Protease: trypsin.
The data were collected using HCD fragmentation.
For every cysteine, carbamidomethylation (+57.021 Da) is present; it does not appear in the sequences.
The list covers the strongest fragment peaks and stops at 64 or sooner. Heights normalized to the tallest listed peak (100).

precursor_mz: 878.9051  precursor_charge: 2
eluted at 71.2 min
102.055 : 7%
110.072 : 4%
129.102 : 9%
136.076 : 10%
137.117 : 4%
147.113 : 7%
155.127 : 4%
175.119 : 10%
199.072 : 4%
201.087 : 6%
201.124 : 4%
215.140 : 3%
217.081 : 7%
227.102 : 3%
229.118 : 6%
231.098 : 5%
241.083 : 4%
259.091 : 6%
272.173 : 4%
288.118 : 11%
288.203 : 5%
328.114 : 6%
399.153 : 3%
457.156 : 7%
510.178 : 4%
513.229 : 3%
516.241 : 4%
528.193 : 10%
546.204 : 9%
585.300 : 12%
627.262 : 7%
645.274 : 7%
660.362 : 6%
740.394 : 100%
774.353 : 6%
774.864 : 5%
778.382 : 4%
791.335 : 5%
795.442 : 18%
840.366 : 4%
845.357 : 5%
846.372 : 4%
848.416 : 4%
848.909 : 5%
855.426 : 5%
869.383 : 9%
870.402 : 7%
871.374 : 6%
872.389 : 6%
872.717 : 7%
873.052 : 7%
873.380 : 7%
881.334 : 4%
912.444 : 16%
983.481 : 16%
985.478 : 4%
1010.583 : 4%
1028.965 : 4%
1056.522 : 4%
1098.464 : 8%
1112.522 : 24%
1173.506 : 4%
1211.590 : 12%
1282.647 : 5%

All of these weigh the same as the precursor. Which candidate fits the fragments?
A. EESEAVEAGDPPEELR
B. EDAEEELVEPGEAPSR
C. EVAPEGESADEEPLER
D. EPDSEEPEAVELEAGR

Candidate A.

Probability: 0.99
Interpreted peaks: 740.394 is y6; 1112.522 is y10; 983.481 is y9; 912.444 is y8; 1211.590 is y11; 288.118 is int. SEA; 528.193 is b5-H2O; 175.119 is y1; 546.204 is b5; 102.055 is a1; 627.262 is b6-H2O; 645.274 is b6; 217.081 is int. ES; 457.156 is b4-H2O; 328.114 is b3-H2O; 259.091 is b2; 229.118 is int. VE; 201.087 is int. EA; 845.357 is b8; 231.098 is a2; 288.203 is y2; 855.426 is y7; 199.072 is int. ES-H2O; 241.083 is b2-H2O; 201.124 is int. VE-CO; 227.102 is int. PE